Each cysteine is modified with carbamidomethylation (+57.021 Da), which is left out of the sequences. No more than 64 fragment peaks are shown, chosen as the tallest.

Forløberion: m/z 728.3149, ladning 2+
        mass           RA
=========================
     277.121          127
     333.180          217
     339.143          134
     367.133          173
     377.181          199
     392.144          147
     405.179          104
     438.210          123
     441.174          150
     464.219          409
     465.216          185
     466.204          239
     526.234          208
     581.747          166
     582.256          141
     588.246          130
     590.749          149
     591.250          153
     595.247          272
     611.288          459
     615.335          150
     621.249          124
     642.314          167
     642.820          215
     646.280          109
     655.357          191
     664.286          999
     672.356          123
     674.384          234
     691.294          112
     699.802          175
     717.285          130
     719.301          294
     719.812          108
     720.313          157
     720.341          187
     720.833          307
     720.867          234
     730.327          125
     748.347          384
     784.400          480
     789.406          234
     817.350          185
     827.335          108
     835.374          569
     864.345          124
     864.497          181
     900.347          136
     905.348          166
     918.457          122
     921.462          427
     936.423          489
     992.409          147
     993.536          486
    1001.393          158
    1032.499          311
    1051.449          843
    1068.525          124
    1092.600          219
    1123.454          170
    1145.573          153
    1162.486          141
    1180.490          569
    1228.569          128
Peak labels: 277.121 [internal FE] | 333.180 [y3+] | 377.181 [a4+] | 392.144 [internal FED] | 405.179 [b4+] | 441.174 [internal DTSH] | 464.219 [y4+] | 526.234 [y9++] | 581.747 [y10-H2O++] | 590.749 [b11++] | 591.250 [b11++ isotope] | 611.288 [y5+] | 621.249 [b6+] | 664.286 [y11++] | 691.294 [y12-NH3++] | 699.802 [y12++] | 719.301 [parent-H2O++] | 719.812 [parent-NH3++] | 720.313 [parent-NH3++ isotope] | 730.327 [y6-H2O+] | 748.347 [y6+] | 817.350 [y7-H2O+] | 827.335 [b8-H2O+] | 835.374 [y7+] | 936.423 [y8+] | 992.409 [b9+] | 1051.449 [y9+] | 1123.454 [b10+] | 1162.486 [y10-H2O+] | 1180.490 [b11+]
Hits:
1. GAFEDTSHFMGEK 0.99
Modifications: none | Molecular formula: C63H90N16O22S | Intensity explained: 54% | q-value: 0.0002 | Precursor neutral mass: 1454.615 Da | Order not fixed by the main ion series: F3-E4, E12-K13

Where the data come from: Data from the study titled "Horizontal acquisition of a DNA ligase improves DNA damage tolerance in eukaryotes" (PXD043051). In terms of species, the sample is from Adineta vaga. Soluble protein extraction by Dounce lysis, dialysis, FASP tryptic digestion, nanoUHPLC (C18 25 cm) on timsTOF Pro (Bruker) nanoLC-MS/MS. Conditions of this sample: material: whole animal soluble protein extract. The digestion used trypsin. MS/MS acquired on timsTOF Pro.